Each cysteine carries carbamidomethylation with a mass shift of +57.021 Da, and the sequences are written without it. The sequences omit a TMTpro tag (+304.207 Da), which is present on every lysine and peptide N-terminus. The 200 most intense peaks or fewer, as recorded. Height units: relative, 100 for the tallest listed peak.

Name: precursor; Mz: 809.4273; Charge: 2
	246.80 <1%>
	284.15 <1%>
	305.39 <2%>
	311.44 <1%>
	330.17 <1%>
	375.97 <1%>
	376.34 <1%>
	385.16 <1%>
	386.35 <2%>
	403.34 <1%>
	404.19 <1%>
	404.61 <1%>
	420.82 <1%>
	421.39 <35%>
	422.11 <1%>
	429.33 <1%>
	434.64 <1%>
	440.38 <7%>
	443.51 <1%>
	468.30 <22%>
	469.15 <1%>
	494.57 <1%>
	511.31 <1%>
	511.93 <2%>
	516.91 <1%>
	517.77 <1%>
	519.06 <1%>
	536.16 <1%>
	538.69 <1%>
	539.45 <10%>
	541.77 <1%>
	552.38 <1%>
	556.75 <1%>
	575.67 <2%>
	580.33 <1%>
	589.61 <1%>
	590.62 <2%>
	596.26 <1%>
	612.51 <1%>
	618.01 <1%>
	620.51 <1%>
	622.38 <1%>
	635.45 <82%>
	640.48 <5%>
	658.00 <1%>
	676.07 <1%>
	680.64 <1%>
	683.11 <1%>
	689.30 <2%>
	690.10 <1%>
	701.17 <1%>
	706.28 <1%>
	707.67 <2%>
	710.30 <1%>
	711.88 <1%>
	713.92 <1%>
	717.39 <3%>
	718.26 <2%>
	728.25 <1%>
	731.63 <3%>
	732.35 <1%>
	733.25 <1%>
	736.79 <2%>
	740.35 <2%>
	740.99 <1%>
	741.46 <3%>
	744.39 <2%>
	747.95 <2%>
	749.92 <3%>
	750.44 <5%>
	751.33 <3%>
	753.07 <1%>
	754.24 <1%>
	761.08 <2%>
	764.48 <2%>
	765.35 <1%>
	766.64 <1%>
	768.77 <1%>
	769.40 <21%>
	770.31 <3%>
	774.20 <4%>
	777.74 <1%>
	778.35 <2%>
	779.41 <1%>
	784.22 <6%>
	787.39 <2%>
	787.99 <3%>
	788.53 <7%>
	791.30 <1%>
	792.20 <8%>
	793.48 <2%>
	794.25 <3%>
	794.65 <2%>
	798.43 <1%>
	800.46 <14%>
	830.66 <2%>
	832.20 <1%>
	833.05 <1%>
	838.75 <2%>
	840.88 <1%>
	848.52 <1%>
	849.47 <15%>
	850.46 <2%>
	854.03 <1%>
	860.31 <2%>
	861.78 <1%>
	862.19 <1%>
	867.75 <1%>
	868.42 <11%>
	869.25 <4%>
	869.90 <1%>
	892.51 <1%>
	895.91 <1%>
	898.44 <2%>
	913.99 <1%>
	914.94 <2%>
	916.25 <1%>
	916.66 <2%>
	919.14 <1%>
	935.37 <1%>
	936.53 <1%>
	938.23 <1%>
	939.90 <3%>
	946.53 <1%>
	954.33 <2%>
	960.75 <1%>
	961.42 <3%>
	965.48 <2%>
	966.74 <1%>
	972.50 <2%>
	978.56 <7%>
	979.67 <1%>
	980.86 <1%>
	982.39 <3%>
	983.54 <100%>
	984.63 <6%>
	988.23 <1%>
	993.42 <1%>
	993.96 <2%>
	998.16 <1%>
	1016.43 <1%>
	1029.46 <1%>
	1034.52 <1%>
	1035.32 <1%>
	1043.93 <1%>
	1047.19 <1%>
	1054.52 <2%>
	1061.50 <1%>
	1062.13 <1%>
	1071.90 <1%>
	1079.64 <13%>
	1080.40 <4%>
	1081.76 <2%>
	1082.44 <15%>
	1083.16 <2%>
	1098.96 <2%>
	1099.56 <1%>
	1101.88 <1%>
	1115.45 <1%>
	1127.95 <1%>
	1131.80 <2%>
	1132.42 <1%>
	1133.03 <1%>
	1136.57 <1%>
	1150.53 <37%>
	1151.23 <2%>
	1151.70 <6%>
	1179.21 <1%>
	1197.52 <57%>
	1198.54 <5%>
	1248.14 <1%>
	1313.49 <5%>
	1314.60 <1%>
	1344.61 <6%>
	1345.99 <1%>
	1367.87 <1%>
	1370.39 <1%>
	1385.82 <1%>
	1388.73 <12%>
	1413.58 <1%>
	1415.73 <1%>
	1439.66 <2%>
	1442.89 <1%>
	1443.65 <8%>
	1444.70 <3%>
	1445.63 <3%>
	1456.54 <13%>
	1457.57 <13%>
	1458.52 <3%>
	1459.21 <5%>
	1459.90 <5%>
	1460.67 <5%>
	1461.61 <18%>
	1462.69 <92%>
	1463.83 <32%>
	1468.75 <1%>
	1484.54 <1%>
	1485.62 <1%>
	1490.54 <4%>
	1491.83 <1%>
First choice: YATEVDVDFVR
Estimated confidence: secure, 99%
Mods: only the fixed ones | Theoretical neutral mass: 1616.8371 Da | Error: +1.8 ppm | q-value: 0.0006 | Peptide ends: one end was not made by the enzyme
Annotation:
421.39 → y3+
440.38 → a1+
468.30 → b1+
469.15 → b1+ iso1
539.45 → b2+
635.45 → y5+
640.48 → b3+
741.46 → a4+
750.44 → y6+
769.40 → b4+
770.31 → b4+ iso1
800.46 → parent-H2O++
849.47 → y7+
868.42 → b5+
869.25 → b5+ iso1
961.42 → y8-NH3+
965.48 → b6-H2O+
978.56 → y8+
979.67 → y8+ iso1
983.54 → b6+
984.63 → b6+ iso1
1079.64 → y9+
1082.44 → b7+
1150.53 → y10+
1197.52 → b8+
1198.54 → b8+ iso1
1344.61 → b9+
1443.65 → b10+
1444.70 → b10+ iso1

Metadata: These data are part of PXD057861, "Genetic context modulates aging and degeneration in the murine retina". Sample from Mus musculus. The peptides result from digestion with trypsin. Run on Orbitrap Eclipse, fragmented with CID. Fragments were measured at unit resolution, so match them within 0.5 m/z.